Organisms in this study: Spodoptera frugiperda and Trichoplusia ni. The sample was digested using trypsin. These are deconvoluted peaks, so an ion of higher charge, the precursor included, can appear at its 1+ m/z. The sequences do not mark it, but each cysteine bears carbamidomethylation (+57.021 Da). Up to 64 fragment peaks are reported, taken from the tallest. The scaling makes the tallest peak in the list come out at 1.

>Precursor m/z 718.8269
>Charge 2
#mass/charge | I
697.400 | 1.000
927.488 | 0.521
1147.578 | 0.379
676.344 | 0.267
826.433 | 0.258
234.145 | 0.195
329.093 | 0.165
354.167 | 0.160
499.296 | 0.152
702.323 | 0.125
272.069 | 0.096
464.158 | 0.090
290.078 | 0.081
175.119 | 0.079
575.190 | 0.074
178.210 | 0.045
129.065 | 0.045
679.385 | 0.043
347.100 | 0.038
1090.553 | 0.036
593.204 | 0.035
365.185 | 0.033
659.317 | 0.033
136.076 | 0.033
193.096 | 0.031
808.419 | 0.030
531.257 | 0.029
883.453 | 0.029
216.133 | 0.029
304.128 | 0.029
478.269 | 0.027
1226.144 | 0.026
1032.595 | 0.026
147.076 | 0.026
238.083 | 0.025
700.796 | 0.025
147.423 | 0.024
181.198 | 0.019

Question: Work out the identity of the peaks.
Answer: 136.076 -> imm. Y, 175.119 -> y1, 272.069 -> b2-H2O, 290.078 -> b2, 329.093 -> b3-H2O, 347.100 -> b3, 499.296 -> y4, 593.204 -> b5-H2O, 679.385 -> y6-H2O, 697.400 -> y6, 808.419 -> y7-H2O, 826.433 -> y7, 927.488 -> y8, 1090.553 -> y9, 1147.578 -> y10

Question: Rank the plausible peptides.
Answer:
1. ECGYTEPTPVQR - very strong, 99%

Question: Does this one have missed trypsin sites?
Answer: No, none.

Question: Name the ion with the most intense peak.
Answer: m/z 697.400 is y6: the last 6 residues (PTPVQR), charge 1+.